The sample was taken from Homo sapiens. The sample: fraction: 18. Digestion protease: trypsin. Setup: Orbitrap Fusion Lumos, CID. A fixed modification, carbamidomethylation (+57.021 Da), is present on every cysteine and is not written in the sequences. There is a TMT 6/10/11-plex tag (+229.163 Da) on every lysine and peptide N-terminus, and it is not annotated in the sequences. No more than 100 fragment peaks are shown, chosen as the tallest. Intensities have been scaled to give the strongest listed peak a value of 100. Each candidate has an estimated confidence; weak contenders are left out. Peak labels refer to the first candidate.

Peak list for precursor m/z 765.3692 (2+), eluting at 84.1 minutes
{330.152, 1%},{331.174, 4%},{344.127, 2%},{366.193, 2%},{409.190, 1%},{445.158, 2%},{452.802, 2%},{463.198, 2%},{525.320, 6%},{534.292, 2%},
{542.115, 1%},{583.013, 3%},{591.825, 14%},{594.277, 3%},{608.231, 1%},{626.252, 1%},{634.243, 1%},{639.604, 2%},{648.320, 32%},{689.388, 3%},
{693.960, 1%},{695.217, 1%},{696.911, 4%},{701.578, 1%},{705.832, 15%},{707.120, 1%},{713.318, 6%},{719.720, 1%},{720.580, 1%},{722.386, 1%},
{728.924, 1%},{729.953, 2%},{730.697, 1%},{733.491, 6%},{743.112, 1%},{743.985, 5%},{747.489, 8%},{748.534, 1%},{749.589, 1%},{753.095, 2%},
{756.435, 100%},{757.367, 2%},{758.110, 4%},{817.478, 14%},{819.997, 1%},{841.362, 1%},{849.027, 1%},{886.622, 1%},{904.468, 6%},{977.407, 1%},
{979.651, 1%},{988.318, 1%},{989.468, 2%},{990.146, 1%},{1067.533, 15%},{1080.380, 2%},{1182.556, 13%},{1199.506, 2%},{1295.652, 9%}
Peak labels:
463.198: y4+
626.252: y5+ +Y
713.318: y6+ +S
841.362: y7+ +Q
1199.506: y10+ +PNF
689.388: b4+
904.468: b6+ +QS
1067.533: b7+ +Y
1182.556: b8+ +D
1295.652: b9+ +L
Assignment: TPNFQSYDLDT (near certain, 99%)
Precursor mass error: -0.7 ppm
Bond coverage: 7 of 10
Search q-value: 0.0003
Neutral mass: 1528.724 Da
Order not fixed by the main ion series: P2-F4, D10-T11